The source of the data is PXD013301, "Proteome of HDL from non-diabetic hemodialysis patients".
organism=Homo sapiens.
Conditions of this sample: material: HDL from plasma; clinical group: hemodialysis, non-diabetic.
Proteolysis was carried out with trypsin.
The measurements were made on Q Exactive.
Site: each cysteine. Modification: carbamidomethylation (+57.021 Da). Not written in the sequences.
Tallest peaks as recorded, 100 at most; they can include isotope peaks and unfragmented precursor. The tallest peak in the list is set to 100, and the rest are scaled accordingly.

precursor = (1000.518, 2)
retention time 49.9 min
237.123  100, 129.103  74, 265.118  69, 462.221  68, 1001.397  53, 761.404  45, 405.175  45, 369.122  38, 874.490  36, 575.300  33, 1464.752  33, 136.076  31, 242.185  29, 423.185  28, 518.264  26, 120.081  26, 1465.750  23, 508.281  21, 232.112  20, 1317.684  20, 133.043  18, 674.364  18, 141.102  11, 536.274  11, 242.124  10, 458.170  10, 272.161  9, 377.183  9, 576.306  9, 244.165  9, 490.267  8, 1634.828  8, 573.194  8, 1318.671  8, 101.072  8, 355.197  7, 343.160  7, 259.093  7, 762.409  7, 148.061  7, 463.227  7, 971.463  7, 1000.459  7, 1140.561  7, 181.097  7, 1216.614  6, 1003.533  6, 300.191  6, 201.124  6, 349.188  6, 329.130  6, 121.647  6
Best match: TYTGIFTDQVLSVLKGEE
Estimated confidence: 99%
Chemical formula: C90H142N20O31 | Monoisotopic mass: 1999.0150 Da | Share of listed intensity explained: 68% | Bond coverage: 10 of 17 | Taxon: Homo sapiens | Residues whose order the peaks leave open: T1-Y2, T3-G4, T7-V10, K15-E17
Peak labels: 148.061 [y1]; 462.221 [y4]; 575.300 [y5]; 674.364 [y6]; 761.404 [y7]; 874.490 [y8]; 1317.684 [y12]; 1464.752 [y13]; 265.118 [b2]; 423.185 [b4]; 536.274 [b5]; 259.093 [y2-H2O]; 405.175 [b4-H2O]; 518.264 [b5-H2O]; 237.123 [a2]; 508.281 [a5]; 201.124 [internal LS]; 242.185 [internal LK]; 272.161 [internal TGI]; 300.191 [internal VLS]; 343.160 [internal DQV]; 101.072 [imm. Q]; 120.081 [imm. F]; 136.076 [imm. Y]; 463.227 [y4 13C]; 576.306 [y5 13C]; 762.409 [y7 13C]; 1465.750 [y13 13C]